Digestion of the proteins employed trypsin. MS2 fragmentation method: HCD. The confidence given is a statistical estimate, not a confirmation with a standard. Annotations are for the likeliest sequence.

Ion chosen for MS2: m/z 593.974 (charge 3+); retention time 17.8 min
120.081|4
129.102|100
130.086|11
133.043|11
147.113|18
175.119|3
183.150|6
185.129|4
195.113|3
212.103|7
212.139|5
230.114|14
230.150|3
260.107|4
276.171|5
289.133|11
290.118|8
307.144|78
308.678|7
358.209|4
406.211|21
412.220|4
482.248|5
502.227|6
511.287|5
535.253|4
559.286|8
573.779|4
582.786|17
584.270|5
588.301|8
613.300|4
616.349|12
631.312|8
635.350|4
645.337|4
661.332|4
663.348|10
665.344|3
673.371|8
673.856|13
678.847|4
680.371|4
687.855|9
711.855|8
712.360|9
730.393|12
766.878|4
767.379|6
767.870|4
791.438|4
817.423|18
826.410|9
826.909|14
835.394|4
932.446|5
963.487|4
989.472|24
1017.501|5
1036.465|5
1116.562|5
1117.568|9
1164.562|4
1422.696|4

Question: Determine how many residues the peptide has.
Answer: Length: 17 residues.

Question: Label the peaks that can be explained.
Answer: 147.11 -> y1; 307.14 -> y2; 406.21 -> y3; 616.35 -> y5; 308.68 -> y5(2+); 673.37 -> y6; 730.39 -> y7; 817.42 -> y8; 932.45 -> y9; 989.47 -> y10; 1117.57 -> y11; 559.29 -> y11(2+); 661.33 -> y13(2+); 1422.70 -> y14; 711.86 -> y14(2+); 826.41 -> y16(2+); 230.15 -> b2; 358.21 -> b3; 663.35 -> b6; 791.44 -> b7; 963.49 -> b9; 482.25 -> b9(2+); 1164.56 -> b12; 582.79 -> b12(2+); 631.31 -> b13(2+); 687.86 -> b14(2+); 129.10 -> y1-H2O; 130.09 -> y1-NH3; 289.13 -> y2-H2O; 290.12 -> y2-NH3; 766.88 -> y15-H2O(2+); 767.38 -> y15-NH3(2+); 212.14 -> b2-H2O; 645.34 -> b6-H2O; 573.78 -> b12-H2O(2+); 678.85 -> b14-H2O(2+); 635.35 -> a6; 588.30 -> precursor-NH3(3+); 212.10 -> internal GGP; 230.11 -> internal TQ; 260.11 -> internal VC(+57.02); 276.17 -> internal FK; 120.08 -> immonium F; 133.04 -> immonium C(cam); 712.36 -> y14(2+)+i; 826.91 -> y16(2+)+i

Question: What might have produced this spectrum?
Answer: KTQTGFKGDSGGPLVC(+57.02)K
Confidence: 0.99
Also possible: none

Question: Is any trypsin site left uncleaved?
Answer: The peptide has 2, after K1 and K7.

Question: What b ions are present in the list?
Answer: b2, b3, b6, b7, b9, b12, b13 and b14.

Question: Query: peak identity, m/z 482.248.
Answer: That peak, m/z 482.248, is b9(2+): the first 9 residues (KTQTGFKGD), charge 2+.